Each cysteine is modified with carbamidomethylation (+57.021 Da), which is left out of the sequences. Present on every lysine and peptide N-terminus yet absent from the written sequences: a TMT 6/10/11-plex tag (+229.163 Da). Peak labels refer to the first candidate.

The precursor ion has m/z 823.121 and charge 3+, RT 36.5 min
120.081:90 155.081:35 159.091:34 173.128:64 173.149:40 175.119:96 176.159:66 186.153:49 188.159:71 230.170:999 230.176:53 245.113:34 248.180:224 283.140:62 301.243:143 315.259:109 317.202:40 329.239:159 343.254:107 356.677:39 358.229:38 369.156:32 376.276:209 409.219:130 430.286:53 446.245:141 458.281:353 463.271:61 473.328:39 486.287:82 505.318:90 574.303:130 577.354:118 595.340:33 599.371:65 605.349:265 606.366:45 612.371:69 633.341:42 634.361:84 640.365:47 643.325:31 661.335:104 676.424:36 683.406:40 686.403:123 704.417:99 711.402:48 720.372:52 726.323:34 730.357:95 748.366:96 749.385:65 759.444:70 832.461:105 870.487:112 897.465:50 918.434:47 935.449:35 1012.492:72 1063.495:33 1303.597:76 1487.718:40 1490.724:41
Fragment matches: 376.276 y1 +K, 505.318 y2 +E, 606.366 y3 +T, 832.461 y5 +PE, 358.229 b1 +Q, 486.287 b2 +Q, 599.371 b3 +L, 686.403 b4 +S, 870.487 b6 +PS, 230.170 tag ion
Rank 1: QQLSPSPGQEAGILPETEK
Probability correct: 90%
Modified residues: only the fixed ones
Molecular formula: C102[13C]8H181N25[15N]2O36
Calculated mass: 2466.3372 Da
Share of listed intensity explained: 30%
Backbone bonds with an ion: 9 of 18
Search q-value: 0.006
Protein: Cytoplasmic polyadenylation element binding protein 4 (Cpeb4, A0A0G2K3Y6)
Location: 94-112
Protein's organism: Rattus norvegicus
Measured neutral mass: 2466.341 Da

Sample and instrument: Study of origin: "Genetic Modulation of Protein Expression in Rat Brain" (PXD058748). Source organism: Rattus norvegicus. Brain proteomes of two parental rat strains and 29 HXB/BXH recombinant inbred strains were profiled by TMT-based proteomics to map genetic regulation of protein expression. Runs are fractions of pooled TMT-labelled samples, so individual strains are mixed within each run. The sample: material: whole brain. Protease used: trypsin. The peptide ions were fragmented by HCD; the mass spectrometer was Orbitrap Fusion.